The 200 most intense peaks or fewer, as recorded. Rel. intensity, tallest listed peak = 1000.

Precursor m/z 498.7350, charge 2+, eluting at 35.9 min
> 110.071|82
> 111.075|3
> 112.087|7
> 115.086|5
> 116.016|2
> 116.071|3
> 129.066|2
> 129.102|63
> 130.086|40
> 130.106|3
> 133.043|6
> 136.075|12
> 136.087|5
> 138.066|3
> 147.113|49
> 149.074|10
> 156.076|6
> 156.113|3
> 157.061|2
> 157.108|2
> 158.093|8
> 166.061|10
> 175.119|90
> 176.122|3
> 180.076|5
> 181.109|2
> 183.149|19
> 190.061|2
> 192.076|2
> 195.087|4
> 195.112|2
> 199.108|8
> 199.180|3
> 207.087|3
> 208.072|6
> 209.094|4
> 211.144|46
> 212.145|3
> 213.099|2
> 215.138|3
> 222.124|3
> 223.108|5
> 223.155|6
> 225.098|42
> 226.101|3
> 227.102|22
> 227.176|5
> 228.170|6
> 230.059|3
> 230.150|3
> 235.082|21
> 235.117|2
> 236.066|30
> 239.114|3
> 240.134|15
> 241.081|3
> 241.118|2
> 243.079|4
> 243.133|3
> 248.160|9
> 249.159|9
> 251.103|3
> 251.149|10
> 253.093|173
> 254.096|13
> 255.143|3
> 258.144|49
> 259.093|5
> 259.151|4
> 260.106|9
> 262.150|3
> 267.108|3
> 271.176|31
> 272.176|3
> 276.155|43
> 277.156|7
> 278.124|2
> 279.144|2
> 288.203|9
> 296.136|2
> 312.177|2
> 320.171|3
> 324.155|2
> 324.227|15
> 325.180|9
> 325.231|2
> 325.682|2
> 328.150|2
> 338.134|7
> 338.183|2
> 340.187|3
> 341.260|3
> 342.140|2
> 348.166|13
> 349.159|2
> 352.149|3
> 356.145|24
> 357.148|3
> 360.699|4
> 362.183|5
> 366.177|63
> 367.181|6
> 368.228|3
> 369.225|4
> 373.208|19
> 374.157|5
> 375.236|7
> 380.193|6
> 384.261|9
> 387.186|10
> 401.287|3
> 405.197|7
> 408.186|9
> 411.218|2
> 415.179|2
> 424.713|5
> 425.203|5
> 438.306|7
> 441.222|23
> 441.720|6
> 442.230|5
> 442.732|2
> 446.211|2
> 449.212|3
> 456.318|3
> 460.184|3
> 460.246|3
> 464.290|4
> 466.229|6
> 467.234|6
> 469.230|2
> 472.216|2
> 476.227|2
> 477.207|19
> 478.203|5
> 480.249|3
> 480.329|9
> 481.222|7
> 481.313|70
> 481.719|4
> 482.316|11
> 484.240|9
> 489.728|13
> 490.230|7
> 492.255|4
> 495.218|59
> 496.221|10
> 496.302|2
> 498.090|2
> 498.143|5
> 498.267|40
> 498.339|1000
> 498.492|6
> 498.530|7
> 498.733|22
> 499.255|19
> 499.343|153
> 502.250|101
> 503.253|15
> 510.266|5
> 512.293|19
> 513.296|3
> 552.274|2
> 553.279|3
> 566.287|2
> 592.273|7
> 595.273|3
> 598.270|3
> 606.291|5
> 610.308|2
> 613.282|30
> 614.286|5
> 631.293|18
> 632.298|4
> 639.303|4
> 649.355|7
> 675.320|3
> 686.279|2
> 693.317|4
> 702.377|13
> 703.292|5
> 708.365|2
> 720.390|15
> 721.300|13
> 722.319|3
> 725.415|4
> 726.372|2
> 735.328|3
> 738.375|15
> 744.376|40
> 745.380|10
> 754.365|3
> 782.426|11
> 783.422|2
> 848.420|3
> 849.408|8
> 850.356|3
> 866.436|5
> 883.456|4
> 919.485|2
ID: DHLEPEEK (0.99)
PTMs: none
Monoisotopic mass: 995.4560 Da
Precursor mass error: -0.5 ppm
Matched intensity: 36%
Bond coverage: 7 of 7
Organism: Mus musculus
Order taken from the database: none
Peak annotations: 147.113 y1+ +K; 276.155 y2+ +E; 405.197 y3+ +E; 502.250 y4+ +P; 631.293 y5+ +E; 744.376 y6+ +L; 441.222 y7++ +H; 253.093 b2+ +DH; 366.177 b3+ +L; 495.218 b4+ +E; 592.273 b5+ +P; 850.356 b7+ +EE; 129.102 y1-H2O+; 130.086 y1-NH3+; 258.144 y2-H2O+; 387.186 y3-H2O+; 484.240 y4-H2O+; 613.282 y5-H2O+; 726.372 y6-H2O+; 235.082 b2-H2O+; 348.166 b3-H2O+; 477.207 b4-H2O+; 225.098 a2+; 338.183 a3+; 489.728 precursor-H2O++; 498.733 precursor++; 199.108 int. EP-CO; 209.094 int. EP-H2O; 215.138 int. LE-CO; 223.155 int. HL-CO; 227.102 int. EP; 241.081 int. EE-H2O; 243.133 int. LE; 251.149 int. HL; 259.093 int. EE; 338.134 int. EPE-H2O; 340.187 int. LEP; 356.145 int. EPE; 362.183 int. HLE-H2O; 380.193 int. HLE; 469.230 int. LEPE; 110.071 H immonium; 111.075 H immonium isotope; 130.106 y1-H2O+ isotope; 226.101 a2+ isotope; 254.096 b2+ isotope; 277.156 y2+ isotope; 357.148 int. EPE isotope; 367.181 b3+ isotope; 441.720 y7++ isotope; 490.230 precursor-H2O++ isotope; 496.221 b4+ isotope; 503.253 y4+ isotope; 614.286 y5-H2O+ isotope; 632.298 y5+ isotope; 745.380 y6+ isotope

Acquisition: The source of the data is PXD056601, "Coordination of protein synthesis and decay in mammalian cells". The specimen is from Mus musculus. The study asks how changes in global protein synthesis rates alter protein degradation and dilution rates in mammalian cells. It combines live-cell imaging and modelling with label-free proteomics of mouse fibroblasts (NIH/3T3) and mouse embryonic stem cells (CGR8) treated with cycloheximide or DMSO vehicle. Protein digestion was performed with trypsin. Instrument used: Orbitrap Exploris 480. Fragmentation used: HCD.